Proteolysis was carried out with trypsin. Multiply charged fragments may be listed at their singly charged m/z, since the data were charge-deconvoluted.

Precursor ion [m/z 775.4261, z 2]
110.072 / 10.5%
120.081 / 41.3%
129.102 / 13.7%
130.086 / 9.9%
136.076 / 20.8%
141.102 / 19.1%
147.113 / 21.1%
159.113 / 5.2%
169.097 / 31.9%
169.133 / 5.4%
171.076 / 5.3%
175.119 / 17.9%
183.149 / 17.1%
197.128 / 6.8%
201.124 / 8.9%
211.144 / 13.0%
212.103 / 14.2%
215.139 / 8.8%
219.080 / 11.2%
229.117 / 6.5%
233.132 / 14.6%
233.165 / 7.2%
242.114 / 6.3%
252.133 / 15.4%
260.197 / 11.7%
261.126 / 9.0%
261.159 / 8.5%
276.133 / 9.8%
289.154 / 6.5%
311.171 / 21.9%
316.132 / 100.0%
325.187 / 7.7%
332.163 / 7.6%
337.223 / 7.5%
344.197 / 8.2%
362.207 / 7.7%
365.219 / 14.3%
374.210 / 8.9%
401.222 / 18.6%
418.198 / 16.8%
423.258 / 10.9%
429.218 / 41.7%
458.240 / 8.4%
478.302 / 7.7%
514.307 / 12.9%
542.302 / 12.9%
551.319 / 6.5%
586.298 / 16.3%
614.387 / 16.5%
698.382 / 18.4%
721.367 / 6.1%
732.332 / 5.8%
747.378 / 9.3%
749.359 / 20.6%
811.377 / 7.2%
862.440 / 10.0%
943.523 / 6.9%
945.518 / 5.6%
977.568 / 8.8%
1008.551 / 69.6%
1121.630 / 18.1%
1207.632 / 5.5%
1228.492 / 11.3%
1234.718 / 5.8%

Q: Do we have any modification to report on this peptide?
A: Yes, it carries oxidation on M3.

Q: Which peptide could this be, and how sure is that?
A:
- PAM(ox)ILPNVFQYIK, confident, 99%

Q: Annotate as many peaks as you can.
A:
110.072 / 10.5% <unknown>
120.081 / 41.3% <F immonium>
129.102 / 13.7% <y(1)-H2O>
130.086 / 9.9% <y(1)-NH3>
136.076 / 20.8% <Y immonium>
141.102 / 19.1% <a(2)>
147.113 / 21.1% <y(1)>
159.113 / 5.2% <unknown>
169.097 / 31.9% <b(2)>
169.133 / 5.4% <unknown>
171.076 / 5.3% <unknown>
175.119 / 17.9% <unknown>
183.149 / 17.1% <internal LP-CO>
197.128 / 6.8% <unknown>
201.124 / 8.9% <unknown>
211.144 / 13.0% <internal LP>
212.103 / 14.2% <internal PN>
215.139 / 8.8% <unknown>
219.080 / 11.2% <internal AM(ox)>
229.117 / 6.5% <unknown>
233.132 / 14.6% <internal M(ox)I-CO>
233.165 / 7.2% <unknown>
242.114 / 6.3% <unknown>
252.133 / 15.4% <b(3)-CH4SO>
260.197 / 11.7% <y(2)>
261.126 / 9.0% <internal M(ox)I>
261.159 / 8.5% <unknown>
276.133 / 9.8% <internal FQ>
289.154 / 6.5% <unknown>
311.171 / 21.9% <internal PNV>
316.132 / 100.0% <b(3)>
325.187 / 7.7% <internal LPN>
332.163 / 7.6% <internal AM(ox)I>
337.223 / 7.5% <unknown>
344.197 / 8.2% <unknown>
362.207 / 7.7% <unknown>
365.219 / 14.3% <b(4)-CH4SO>
374.210 / 8.9% <internal M(ox)IL>
401.222 / 18.6% <a(4)>
418.198 / 16.8% <unknown>
423.258 / 10.9% <y(3)>
429.218 / 41.7% <b(4)>
458.240 / 8.4% <internal PNVF>
478.302 / 7.7% <b(5)-CH4SO>
514.307 / 12.9% <a(5)>
542.302 / 12.9% <b(5)>
551.319 / 6.5% <y(4)>
586.298 / 16.3% <internal PNVFQ>
614.387 / 16.5% <unknown>
698.382 / 18.4% <y(5)>
721.367 / 6.1% <unknown>
732.332 / 5.8% <unknown>
747.378 / 9.3% <unknown>
749.359 / 20.6% <internal PNVFQY>
811.377 / 7.2% <unknown>
862.440 / 10.0% <unknown>
943.523 / 6.9% <unknown>
945.518 / 5.6% <unknown>
977.568 / 8.8% <unknown>
1008.551 / 69.6% <y(8)>
1121.630 / 18.1% <y(9)>
1207.632 / 5.5% <unknown>
1228.492 / 11.3% <unknown>
1234.718 / 5.8% <y(10)>

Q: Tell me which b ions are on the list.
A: b2, b3, b4 and b5.

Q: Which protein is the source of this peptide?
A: Mitochondrial carrier homolog 2 (LOC118272516, A0A2H1W990, Spodoptera frugiperda), residues 51 to 63 (not unique: other genes encoding it, 1).

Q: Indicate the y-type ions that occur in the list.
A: y1, y2, y3, y4, y5, y8, y9 and y10.